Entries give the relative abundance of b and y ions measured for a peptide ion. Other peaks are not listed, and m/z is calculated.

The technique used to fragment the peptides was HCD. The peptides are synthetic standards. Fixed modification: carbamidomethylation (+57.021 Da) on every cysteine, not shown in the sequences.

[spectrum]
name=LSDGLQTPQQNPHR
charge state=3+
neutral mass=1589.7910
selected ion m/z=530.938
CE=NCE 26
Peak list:
- 739.361 | 100 (y13++)
- 695.845 | 92 (y12++)
- 876.443 | 75 (y7)
- 438.725 | 51 (y7++)
- 201.123 | 38 (b2)
- 638.331 | 35 (y11++)
- 489.249 | 35 (y8++)
- 553.279 | 32 (y9++)
- 409.231 | 28 (y3)
- 977.491 | 23 (y8)
- 523.274 | 17 (y4)
- 651.332 | 14 (y5)
- 373.172 | 14 (b4)
- 609.821 | 11 (y10++)
- 175.119 | 10 (y1)
- 486.256 | 7 (b5)
- 1105.550 | 6 (y9)
- 614.314 | 6 (b6)
- 779.391 | 5 (y6)
- 316.150 | 4 (b3)
- 715.362 | 4 (b7)
- 326.170 | 1 (y5++)
- 205.119 | 1 (y3++)
- 390.199 | 1 (y6++)
- 312.178 | 1 (y2)

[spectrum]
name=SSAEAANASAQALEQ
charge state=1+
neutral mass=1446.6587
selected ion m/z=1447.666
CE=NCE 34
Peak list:
- 702.305 | 100 (b8)
- 517.225 | 49 (b6)
- 446.188 | 48 (b5)
- 375.151 | 28 (b4)
- 631.268 | 27 (b7)
- 147.076 | 26 (y1)
- 1059.470 | 24 (b12)
- 789.337 | 23 (b9)
- 860.374 | 18 (b10)
- 276.119 | 17 (y2)
- 988.433 | 15 (b11)
- 246.108 | 12 (b3)
- 460.240 | 11 (y4)
- 389.203 | 10 (y3)

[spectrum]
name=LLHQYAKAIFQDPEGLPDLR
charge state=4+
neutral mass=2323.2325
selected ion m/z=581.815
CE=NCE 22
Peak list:
- 500.283 | 100 (y4)
- 714.885 | 68 (b12++)
- 856.444 | 57 (b15++)
- 250.645 | 48 (y4++)
- 448.745 | 38 (y8++)
- 670.388 | 29 (y6)
- 288.203 | 19 (y2)
- 476.926 | 11 (b12+++)
- 571.298 | 11 (b15+++)
- 509.277 | 10 (b13+++)
- 657.372 | 9 (b11++)
- 912.986 | 8 (b16++)
- 552.291 | 8 (b14+++)
- 827.933 | 7 (b14++)
- 593.343 | 5 (b10++)
- 896.484 | 5 (y8)
- 763.412 | 4 (b13++)
- 799.431 | 4 (y7)
- 519.808 | 4 (b9++)
- 613.367 | 3 (y5)
- 307.187 | 3 (y5++)
- 403.230 | 3 (y3)
- 506.259 | 3 (y9++)
- 364.234 | 3 (b3)
- 438.584 | 3 (b11+++)
- 1038.609 | 2 (b9)
- 726.393 | 2 (b6)
- 655.356 | 2 (b5)
- 643.822 | 1 (y11++)
- 492.293 | 1 (b4)
- 463.266 | 1 (b8++)
- 700.364 | 1 (y12++)
- 335.698 | 1 (y6++)
- 227.175 | 1 (b2)
- 1428.763 | 1 (b12)
- 608.993 | 1 (b16+++)
- 700.029 | 1 (y18+++)
- 925.525 | 1 (b8)
- 363.700 | 1 (b6++)
- 175.119 | 1 (y1)
- 1011.511 | 1 (y9)
- 328.182 | 1 (b5++)
- 1185.678 | 1 (b10)
- 854.488 | 1 (b7)
- 1313.736 | 1 (b11)
- 570.288 | 1 (y10++)
- 400.219 | 1 (y7++)

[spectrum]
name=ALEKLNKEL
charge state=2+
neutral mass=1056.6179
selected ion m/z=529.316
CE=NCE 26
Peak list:
- 463.769 | 100 (b8++)
- 873.504 | 37 (y7)
- 185.128 | 34 (b2)
- 744.461 | 21 (y6)
- 437.256 | 19 (y7++)
- 797.488 | 18 (b7)
- 493.798 | 14 (y8++)
- 616.366 | 14 (y5)
- 669.393 | 14 (b6)
- 132.102 | 12 (y1)
- 503.282 | 10 (y4)
- 555.350 | 10 (b5)
- 314.171 | 9 (b3)
- 261.145 | 8 (y2)
- 389.239 | 7 (y3)
- 442.266 | 4 (b4)
- 372.734 | 3 (y6++)
- 399.248 | 2 (b7++)

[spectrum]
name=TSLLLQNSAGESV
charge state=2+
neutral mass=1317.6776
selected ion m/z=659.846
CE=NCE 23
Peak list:
- 205.118 | 100 (y2)
- 1114.574 | 47 (b11)
- 791.353 | 44 (y8)
- 663.294 | 33 (y7)
- 415.255 | 30 (b4)
- 904.437 | 26 (y9)
- 528.339 | 25 (b5)
- 302.171 | 25 (b3)
- 656.398 | 24 (b6)
- 770.441 | 15 (b7)
- 549.251 | 13 (y6)
- 118.086 | 12 (y1)
- 985.531 | 10 (b10)
- 391.182 | 9 (y4)
- 1017.521 | 9 (y10)

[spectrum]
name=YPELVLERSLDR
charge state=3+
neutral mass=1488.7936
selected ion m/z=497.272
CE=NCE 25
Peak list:
- 663.872 | 100 (y11++)
- 615.346 | 72 (y10++)
- 550.825 | 27 (y9++)
- 494.283 | 16 (y8++)
- 175.119 | 8 (y1)
- 261.123 | 8 (b2)
- 444.749 | 8 (y7++)
- 658.348 | 3 (b11++)
- 390.166 | 3 (b3)
- 323.685 | 2 (y5++)
- 388.206 | 2 (y6++)
- 646.363 | 1 (y5)
- 503.250 | 1 (b4)

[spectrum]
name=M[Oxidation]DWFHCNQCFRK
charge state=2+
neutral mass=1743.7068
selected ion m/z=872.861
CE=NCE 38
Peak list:
- 1012.445 | 100 (y7)
- 1149.504 | 86 (y8)
- 449.149 | 51 (b3)
- 575.256 | 49 (y8++)
- 263.070 | 43 (b2)
- 852.414 | 37 (y6)
- 648.790 | 25 (y9++)
- 741.830 | 22 (y10++)
- 1296.573 | 21 (y9)
- 610.313 | 17 (y4)
- 738.372 | 13 (y5)
- 506.726 | 10 (y7++)

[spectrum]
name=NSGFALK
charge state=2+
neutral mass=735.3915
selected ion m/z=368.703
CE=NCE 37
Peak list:
- 147.113 | 100 (y1)
- 260.197 | 53 (y2)
- 331.234 | 50 (y3)
- 478.302 | 21 (y4)
- 202.082 | 10 (b2)
- 535.324 | 9 (y5)
- 622.356 | 6 (y6)
- 239.655 | 2 (y4++)

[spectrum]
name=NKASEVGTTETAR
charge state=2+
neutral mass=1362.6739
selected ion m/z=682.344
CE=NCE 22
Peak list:
- 1121.543 | 100 (y11)
- 735.363 | 62 (y7)
- 243.145 | 53 (b2)
- 629.325 | 48 (b6)
- 834.432 | 46 (y8)
- 1050.506 | 43 (y10)
- 314.182 | 39 (b3)
- 401.214 | 23 (b4)
- 530.257 | 21 (b5)